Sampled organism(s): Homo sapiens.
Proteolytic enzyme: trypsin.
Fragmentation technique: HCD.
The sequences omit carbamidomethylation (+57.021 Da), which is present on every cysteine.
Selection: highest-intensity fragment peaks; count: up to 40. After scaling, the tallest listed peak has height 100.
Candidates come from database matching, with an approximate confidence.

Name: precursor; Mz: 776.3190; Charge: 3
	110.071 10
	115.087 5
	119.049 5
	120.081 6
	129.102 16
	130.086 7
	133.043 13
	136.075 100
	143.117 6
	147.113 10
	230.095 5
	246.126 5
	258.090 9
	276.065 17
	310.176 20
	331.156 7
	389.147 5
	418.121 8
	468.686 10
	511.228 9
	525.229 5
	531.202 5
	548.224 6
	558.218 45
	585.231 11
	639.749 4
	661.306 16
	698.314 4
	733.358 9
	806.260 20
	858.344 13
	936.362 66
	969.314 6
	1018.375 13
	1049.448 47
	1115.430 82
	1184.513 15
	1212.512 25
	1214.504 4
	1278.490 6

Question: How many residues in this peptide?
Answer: Peptide length = 18 residues.

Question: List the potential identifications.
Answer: SRSCGLCDLYPCCLCDYK (secure)

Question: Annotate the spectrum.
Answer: 129.102 = y1-H2O+; 130.086 = y1-NH3+; 133.043 = C(cam) immonium; 136.075 = Y immonium; 147.113 = y1+; 230.095 = internal PC-CO; 258.090 = internal PC; 276.065 = internal CD; 310.176 = y2+; 331.156 = b6++; 389.147 = internal LCD; 418.121 = internal PCC; 468.686 = b8++; 525.229 = b9++; 531.202 = b5-NH3+; 548.224 = b5+; 558.218 = y8++; 585.231 = y4+; 639.749 = y9++; 661.306 = b6+; 698.314 = y5+; 806.260 = internal PCCLCD; 858.344 = y6+; 936.362 = b8+; 1018.375 = y7+; 1049.448 = b9+; 1115.430 = y8+; 1184.513 = a10+; 1212.512 = b10+; 1278.490 = y9+

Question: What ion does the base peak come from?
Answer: The ion at m/z 136.075 is Y immonium, corresponding to the immonium ion of tyrosine.

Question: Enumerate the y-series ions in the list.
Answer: y1, y2, y4, y5, y6, y7, y8 and y9.